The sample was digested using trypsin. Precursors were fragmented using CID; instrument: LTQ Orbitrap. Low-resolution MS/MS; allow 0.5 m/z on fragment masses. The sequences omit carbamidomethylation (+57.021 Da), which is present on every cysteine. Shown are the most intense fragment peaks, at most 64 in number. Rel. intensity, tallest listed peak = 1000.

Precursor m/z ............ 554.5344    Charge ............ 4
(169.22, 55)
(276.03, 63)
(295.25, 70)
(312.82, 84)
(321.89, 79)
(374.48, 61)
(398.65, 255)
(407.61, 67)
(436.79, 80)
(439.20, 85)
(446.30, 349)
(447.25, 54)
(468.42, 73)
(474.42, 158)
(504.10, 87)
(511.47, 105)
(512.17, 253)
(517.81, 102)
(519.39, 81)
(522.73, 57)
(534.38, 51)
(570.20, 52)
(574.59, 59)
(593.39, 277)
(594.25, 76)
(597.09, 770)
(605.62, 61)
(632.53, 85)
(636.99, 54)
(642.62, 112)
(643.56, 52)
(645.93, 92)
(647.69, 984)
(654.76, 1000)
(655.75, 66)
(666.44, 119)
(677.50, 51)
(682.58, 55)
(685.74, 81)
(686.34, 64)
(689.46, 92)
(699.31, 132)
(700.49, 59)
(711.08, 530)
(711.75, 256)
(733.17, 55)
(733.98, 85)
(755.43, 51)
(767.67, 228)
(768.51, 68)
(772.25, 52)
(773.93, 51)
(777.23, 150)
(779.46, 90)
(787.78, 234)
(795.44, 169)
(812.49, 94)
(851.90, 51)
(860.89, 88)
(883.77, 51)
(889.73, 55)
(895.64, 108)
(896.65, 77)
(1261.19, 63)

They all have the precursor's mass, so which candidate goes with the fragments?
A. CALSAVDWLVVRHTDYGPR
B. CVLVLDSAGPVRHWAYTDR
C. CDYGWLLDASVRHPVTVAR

C - CDYGWLLDASVRHPVTVAR. Matching b and y ions: 1 for A, 8 for B and 25 for C.

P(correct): 0.99
Fragment ions:
b2: 276.03
y6++: 321.89
y12+++: 436.79
b3: 439.20
y4: 446.30
y4 M+1: 447.25
y13+++: 474.42
y14+++ or b8++: 512.17
y9++: 517.81
y16+++: 593.39
y11++: 597.09
y6: 642.62
y6 M+1: 643.56
y17+++: 647.69
y12++: 654.76
y13++: 711.08
y14++: 767.67
b6-H2O: 777.23
y7: 779.46
b13++: 787.78
b6: 795.44
y15++: 860.89